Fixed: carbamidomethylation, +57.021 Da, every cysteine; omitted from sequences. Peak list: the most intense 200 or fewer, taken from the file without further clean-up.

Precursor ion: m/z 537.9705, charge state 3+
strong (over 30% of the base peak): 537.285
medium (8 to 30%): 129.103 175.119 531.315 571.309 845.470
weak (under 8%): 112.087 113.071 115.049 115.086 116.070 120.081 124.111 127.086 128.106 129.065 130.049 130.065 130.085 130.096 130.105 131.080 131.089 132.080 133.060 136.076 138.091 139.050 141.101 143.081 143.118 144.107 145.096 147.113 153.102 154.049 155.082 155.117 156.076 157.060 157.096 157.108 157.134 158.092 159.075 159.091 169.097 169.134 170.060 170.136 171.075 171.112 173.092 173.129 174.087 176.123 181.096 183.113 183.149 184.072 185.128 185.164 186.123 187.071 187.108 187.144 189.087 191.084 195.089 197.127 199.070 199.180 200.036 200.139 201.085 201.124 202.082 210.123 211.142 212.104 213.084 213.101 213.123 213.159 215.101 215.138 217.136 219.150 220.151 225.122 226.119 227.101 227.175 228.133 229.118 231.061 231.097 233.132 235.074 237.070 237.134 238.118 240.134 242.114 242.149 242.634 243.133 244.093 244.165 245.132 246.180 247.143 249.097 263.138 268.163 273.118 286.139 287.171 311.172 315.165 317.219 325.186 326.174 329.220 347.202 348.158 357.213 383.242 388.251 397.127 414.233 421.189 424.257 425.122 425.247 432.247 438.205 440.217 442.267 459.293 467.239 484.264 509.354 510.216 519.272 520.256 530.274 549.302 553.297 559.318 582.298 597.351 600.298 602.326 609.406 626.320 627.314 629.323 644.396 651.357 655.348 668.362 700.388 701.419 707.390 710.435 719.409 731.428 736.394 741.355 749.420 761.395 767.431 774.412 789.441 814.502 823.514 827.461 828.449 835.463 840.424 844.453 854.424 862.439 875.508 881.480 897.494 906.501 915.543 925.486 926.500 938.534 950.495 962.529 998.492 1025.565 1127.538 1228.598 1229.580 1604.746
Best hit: KAIEEPVNSIVDAVK
How sure: high, 99%
Alternatives: none in contention
Formula: C71H122N18O24; Calculated monoisotopic mass: 1610.8879 Da; Intensity explained: 25%; Protein: Cell shape-determining protein MreB (mreB2, A0ABY3Z675); Neutral mass: 1610.890 Da
Fragment annotation: 129.103: y1-H2O | 130.085: y1-NH3 | 147.113: y1 | 183.113: b2-NH3 | 200.139: b2 | 213.123: b4-NH3 2+ | 246.180: y2 | 286.139: internal VDA | 311.172: internal PVN | 315.165: internal NSI | 317.219: y3 | 326.174: b6-NH3 2+ | 357.213: y7-H2O 2+ | 414.233: y4-H2O | 424.257: b4-H2O | 425.247: b4-NH3 | 432.247: y4 | 440.217: internal EPVN | 442.267: b4 | 531.315: y5 | 553.297: b5-H2O | 571.309: b5 | 644.396: y6 | 668.362: b6 | 731.428: y7 | 749.420: b7-H2O | 767.431: b7 | 827.461: y8-H2O | 828.449: y8-NH3 | 845.470: y8 | 881.480: b8 | 950.495: b9-H2O

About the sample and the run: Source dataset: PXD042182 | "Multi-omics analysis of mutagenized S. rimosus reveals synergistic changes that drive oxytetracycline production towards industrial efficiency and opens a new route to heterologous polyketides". Source species: Streptomyces rimosus subsp. rimosus. Sample conditions: material: cells. The protease used was trypsin. The measurements were made on Q Exactive HF. The peak lists were processed by MaxQuant, which moves fragments of known charge to their 1+ m/z.